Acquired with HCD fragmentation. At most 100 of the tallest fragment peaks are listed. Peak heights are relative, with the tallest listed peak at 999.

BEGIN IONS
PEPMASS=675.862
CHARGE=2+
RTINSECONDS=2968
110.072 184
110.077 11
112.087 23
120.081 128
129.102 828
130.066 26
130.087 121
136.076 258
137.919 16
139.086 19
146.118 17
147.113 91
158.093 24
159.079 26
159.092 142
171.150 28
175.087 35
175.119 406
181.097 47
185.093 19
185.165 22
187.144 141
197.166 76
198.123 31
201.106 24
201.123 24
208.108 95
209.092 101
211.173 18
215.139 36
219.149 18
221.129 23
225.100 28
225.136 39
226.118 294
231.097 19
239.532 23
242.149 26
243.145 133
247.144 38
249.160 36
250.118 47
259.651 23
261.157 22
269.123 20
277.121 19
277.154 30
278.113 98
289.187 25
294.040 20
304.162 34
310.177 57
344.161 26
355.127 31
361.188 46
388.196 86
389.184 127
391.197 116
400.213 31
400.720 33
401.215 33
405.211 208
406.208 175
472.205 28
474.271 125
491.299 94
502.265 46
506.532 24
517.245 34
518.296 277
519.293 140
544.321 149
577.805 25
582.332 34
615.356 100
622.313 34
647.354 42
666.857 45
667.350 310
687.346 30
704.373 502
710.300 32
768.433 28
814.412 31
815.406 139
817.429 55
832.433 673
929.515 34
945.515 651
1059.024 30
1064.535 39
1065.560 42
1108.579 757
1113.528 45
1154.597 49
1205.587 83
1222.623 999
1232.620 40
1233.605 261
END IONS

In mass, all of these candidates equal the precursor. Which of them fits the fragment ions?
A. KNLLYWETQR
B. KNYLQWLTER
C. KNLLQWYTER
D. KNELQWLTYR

B (KNYLQWLTER). Count the b and y ions that match: 4 for A, 13 for B, 6 for C and 5 for D.

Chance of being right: 99%
Matched peaks: 112.087 -> Imm-R-NH3; 136.076 -> Imm-Y; 158.093 -> y1-NH3; 159.092 -> Imm-W; 175.119 -> y1; 187.144 -> internal-LT-CO; 215.139 -> internal-LT; 225.136 -> b2-H2O; 226.118 -> b2-NH3; 231.097 -> internal-TE; 242.149 -> internal-LQ; 243.145 -> b2; 249.160 -> internal-YL-CO; 250.118 -> internal-NY-CO; 277.154 -> internal-YL; 278.113 -> internal-NY; 304.162 -> y2; 388.196 -> b3-H2O; 389.184 -> b3-NH3; 391.197 -> internal-NYL; 401.215 -> internal-WLT; 405.211 -> y3; 406.208 -> b3; 491.299 -> a4; 502.265 -> b4-NH3; 518.296 -> y4; 519.293 -> b4; 647.354 -> b5; 666.857 -> precursor-H2O(2+); 667.350 -> precursor-NH3(2+); 687.346 -> y5-NH3; 704.373 -> y5; 832.433 -> y6; 945.515 -> y7; 1108.579 -> y8; 1205.587 -> y9-NH3; 1222.623 -> y9